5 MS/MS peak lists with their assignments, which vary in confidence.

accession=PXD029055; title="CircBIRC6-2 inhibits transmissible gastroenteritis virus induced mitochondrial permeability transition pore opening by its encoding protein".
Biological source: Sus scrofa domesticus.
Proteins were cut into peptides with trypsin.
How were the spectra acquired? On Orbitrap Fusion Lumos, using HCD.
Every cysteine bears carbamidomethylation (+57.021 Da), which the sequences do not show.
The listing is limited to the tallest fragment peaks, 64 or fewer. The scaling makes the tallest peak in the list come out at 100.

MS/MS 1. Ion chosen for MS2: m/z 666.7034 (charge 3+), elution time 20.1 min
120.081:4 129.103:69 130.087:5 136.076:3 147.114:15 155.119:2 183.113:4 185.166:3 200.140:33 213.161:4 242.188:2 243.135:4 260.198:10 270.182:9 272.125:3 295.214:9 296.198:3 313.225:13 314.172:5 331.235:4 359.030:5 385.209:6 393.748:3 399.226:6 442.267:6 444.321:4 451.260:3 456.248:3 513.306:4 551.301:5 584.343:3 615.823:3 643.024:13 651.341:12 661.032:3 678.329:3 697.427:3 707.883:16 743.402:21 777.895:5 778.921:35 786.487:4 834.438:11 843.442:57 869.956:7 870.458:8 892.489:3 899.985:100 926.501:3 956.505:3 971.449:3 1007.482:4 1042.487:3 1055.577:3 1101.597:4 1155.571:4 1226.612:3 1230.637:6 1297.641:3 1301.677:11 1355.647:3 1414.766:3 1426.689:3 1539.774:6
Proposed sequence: AKLEAAIAEAEDRGELALK - 0.99
PTMs: none
Explained intensity: 87%
Bond coverage: 15 of 18
Labelled peaks: 129.103 [y1-18], 130.087 [y1-17], 147.114 [y1], 183.113 [b2-17], 200.140 [b2], 242.188 [y2-18], 243.135 [int(LE)], 260.198 [y2], 272.125 [int(EAA)], 295.214 [b3-18], 296.198 [b3-17], 313.225 [b3], 314.172 [int(LEA)], 331.235 [y3], 385.209 [int(LEAA)], 393.748 [y7^2+], 442.267 [b4], 444.321 [y4], 451.260 [y8^2+], 513.306 [b5], 551.301 [y10^2+], 584.343 [b6], 615.823 [y11^2+], 643.024 [y18^3+], 651.341 [y12^2+], 661.032 [prec-17^3+], 697.427 [b7], 707.883 [y13^2+], 743.402 [y14^2+], 777.895 [b15^2+], 778.921 [y15^2+], 786.487 [y7], 834.438 [b16^2+], 843.442 [y16^2+], 869.956 [b17^2+], 870.458 [b17^2+ isotope], 899.985 [y17^2+], 926.501 [b18^2+], 1101.597 [y10], 1230.637 [y11], 1301.677 [y12], 1414.766 [y13]

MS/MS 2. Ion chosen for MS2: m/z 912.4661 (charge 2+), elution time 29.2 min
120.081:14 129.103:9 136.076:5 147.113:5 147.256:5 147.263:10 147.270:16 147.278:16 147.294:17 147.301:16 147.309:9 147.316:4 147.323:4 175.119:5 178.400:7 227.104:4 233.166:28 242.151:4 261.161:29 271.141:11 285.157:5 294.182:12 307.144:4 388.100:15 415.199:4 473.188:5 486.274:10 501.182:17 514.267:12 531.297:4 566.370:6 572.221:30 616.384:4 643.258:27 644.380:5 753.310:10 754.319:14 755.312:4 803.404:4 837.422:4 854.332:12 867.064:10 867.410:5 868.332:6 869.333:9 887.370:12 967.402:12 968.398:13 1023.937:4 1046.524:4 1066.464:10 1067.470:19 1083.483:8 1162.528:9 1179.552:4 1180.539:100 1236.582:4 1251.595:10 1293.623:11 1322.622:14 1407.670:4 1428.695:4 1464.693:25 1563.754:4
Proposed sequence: LFVGNLPTDITEDDFK - 0.99
PTMs: none
Explained intensity: 43%
Bond coverage: 9 of 15
Labelled peaks: 120.081 [imm(F)], 129.103 [y1-18], 147.113 [y1], 233.166 [a2], 261.161 [b2], 271.141 [int(VGN)], 285.157 [int(GNL)], 294.182 [y2], 514.267 [b5-17], 531.297 [b5], 616.384 [a6], 644.380 [b6], 867.410 [y7], 1066.464 [y9-17], 1083.483 [y9], 1162.528 [y10-18], 1180.539 [y10], 1293.623 [y11], 1407.670 [y12], 1464.693 [y13], 1563.754 [y14]

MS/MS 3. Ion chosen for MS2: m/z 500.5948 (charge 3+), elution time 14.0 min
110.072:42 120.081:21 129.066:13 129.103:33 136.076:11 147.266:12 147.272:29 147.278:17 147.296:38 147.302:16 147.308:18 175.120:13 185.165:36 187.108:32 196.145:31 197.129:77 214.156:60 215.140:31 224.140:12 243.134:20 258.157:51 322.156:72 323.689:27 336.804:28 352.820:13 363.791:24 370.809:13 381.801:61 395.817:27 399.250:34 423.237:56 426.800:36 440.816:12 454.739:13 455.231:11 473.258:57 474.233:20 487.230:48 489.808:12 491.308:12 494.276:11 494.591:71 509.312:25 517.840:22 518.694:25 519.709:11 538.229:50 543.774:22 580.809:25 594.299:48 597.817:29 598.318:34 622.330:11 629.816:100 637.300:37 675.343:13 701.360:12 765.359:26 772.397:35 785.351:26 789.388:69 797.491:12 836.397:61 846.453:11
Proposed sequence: QIATLHAQVTDM[Oxidation]R - 0.99
PTMs: oxidation on M12
Explained intensity: 56%
Bond coverage: 10 of 12
Labelled peaks: 110.072 [imm(H)], 175.120 [y1], 197.129 [int(TL-18)], 214.156 [a2], 215.140 [int(TL)], 224.140 [b2-18], 258.157 [y2-64], 322.156 [y2], 323.689 [b6-18^2+], 423.237 [b8-18^2+], 455.231 [y8-64^2+], 474.233 [y4-64], 487.230 [y8^2+], 494.591 [prec-18^3+], 509.312 [b5-18], 538.229 [y4], 543.774 [y9^2+], 580.809 [b11-18^2+], 594.299 [y10^2+], 597.817 [y11-64^2+], 598.318 [y11-64^2+ isotope], 629.816 [y11^2+], 637.300 [y5], 701.360 [y6-64], 765.359 [y6], 772.397 [y7-64], 836.397 [y7], 846.453 [b8-17]

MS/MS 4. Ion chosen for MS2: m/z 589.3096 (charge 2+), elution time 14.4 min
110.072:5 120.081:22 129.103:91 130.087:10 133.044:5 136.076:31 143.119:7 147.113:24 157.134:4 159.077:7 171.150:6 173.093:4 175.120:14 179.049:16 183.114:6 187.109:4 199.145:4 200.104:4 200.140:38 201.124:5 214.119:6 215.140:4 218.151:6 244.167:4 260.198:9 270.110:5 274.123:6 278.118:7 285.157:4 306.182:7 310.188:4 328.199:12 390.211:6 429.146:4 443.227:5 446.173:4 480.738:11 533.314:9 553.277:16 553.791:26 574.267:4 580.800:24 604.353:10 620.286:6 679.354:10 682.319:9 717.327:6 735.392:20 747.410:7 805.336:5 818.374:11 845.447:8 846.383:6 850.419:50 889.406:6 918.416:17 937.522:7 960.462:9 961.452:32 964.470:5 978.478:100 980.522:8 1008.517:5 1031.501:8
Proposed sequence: AKQDMACLIK - 0.50; alternatively AKQDMACLLK - 0.50
Labelled peaks (first sequence): 129.103 [y1-18], 130.087 [y1-17], 133.044 [imm(C(cam))], 147.113 [y1], 183.114 [b2-17], 200.140 [b2], 260.198 [y2], 274.123 [int(CL)], 310.188 [b3-18], 328.199 [b3], 443.227 [b4], 446.173 [int(QDMA)], 480.738 [y8-18^2+], 533.314 [y4], 553.791 [y9^2+], 574.267 [b5], 580.800 [prec-17^2+], 604.353 [y5], 735.392 [y6], 805.336 [b7], 850.419 [y7], 918.416 [b8], 960.462 [y8-18], 961.452 [y8-17], 978.478 [y8], 1031.501 [b9]

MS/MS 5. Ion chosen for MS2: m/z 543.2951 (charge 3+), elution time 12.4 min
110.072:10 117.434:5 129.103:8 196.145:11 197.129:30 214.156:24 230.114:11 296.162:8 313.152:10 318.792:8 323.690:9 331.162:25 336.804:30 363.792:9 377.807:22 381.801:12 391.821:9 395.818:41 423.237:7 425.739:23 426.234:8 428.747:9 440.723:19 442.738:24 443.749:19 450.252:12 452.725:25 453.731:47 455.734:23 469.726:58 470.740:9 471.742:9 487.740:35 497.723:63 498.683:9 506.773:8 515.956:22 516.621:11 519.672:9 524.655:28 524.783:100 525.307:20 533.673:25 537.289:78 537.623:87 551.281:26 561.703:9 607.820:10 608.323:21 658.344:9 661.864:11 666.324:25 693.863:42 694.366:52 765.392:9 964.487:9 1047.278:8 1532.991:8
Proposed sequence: QIATLHAQVTDM[Oxidation]RK - 0.99
PTMs: oxidation on M12
Explained intensity: 33%
Bond coverage: 8 of 13
Labelled peaks: 110.072 [imm(H)], 129.103 [y1-18], 214.156 [a2], 296.162 [b3-17], 323.690 [b6-18^2+], 423.237 [b8-18^2+], 450.252 [y3], 537.289 [prec-18^3+], 537.623 [prec-17^3+], 551.281 [y9^2+], 607.820 [y10^2+], 658.344 [y11^2+], 661.864 [y12-64^2+], 666.324 [y5], 693.863 [y12^2+], 694.366 [y12^2+ isotope], 765.392 [y6], 964.487 [y8]